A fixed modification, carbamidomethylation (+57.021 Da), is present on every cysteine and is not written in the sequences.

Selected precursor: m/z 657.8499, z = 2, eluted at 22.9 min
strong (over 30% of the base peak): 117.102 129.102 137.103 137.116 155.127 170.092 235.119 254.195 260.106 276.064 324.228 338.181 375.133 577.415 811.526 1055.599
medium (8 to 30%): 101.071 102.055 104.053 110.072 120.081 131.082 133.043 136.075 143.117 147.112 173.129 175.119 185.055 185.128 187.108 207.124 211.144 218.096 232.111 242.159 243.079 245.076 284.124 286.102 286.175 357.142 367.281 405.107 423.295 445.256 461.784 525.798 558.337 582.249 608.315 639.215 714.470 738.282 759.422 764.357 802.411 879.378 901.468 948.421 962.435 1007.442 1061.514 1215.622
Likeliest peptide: VCDEPHPLLVK[+8.0142] (99%)
Modifications: a heavy SILAC label on K11
Chemical formula: C52[13C]6H95N13[15N]2O17S
Mass error: -3.1 ppm
Explained intensity: 47%
Bond coverage: 9 of 10
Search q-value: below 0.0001
Protein: Replication factor C subunit 2 (RFC2, P35250)
Position in protein: 254-264
Taxon: Homo sapiens
Precursor neutral mass: 1313.685 Da
Order not fixed by the main ion series: P7-L8
Fragment annotation:
102.06: immonium E
110.07: immonium H
133.04: immonium C(cam)
137.12: y1-H2O
155.13: y1
232.11: a2
254.20: y2
260.11: b2
324.23: internal-PLL
367.28: y3
375.13: b3
405.11: internal-CDE
423.30: internal-PLLV
445.26: internal-PHPL
461.78: y8-H2O++
558.34: internal-PHPLL
577.42: y5
608.32: y10++
714.47: y6
738.28: b6
811.53: y7
948.42: b8
1055.60: y9
1061.51: b9
1215.62: y10

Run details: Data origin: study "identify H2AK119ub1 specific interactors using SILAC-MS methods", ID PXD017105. Taxon: Homo sapiens. Experimental condition: strain: HEK293T; material: nuclear extract pull-down; extract: mononucleosome pull-down, in-gel digest; bait: H2AK119ub1 mononucleosome and unmodified H2A mononucleosome mixed. The digesting enzyme was trypsin. These are HCD spectra acquired on Q Exactive.